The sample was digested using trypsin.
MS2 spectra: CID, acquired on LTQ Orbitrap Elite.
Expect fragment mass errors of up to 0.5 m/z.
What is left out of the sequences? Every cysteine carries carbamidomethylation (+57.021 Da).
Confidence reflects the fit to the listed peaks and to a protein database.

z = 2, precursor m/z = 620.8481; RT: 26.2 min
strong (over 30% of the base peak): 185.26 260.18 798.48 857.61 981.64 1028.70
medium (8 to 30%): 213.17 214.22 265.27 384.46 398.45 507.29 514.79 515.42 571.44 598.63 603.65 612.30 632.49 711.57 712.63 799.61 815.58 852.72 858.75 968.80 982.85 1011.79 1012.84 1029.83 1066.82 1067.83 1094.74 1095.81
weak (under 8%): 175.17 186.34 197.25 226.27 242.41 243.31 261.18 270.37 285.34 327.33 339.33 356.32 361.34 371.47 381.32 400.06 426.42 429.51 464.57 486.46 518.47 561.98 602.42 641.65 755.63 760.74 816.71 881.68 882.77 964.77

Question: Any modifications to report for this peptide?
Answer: No.

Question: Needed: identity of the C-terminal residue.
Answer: K (lysine).

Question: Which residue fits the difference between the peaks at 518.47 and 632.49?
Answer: The interval measures 114.02 and matches asparagine (N), residue mass 114.04.

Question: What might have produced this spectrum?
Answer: VLGNPKNEELK [confident, 99%]

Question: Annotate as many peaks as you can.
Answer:
a2 185.26
b2 213.17
y2-NH3 243.31
y2 260.18
b3 270.37
a4 356.32
b4 384.46
y7^2 429.51
y8^2 486.46
y4 518.47
y10^2 571.44
parent-H2O^2 612.30
y5 632.49
b8 852.72
y7 857.61
y7+i 858.75
b9 981.64
y9 1028.70
y9+i 1029.83
b10 1094.74
b10+i 1095.81

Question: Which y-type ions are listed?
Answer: y2, y4, y5, y7, y8, y9 and y10.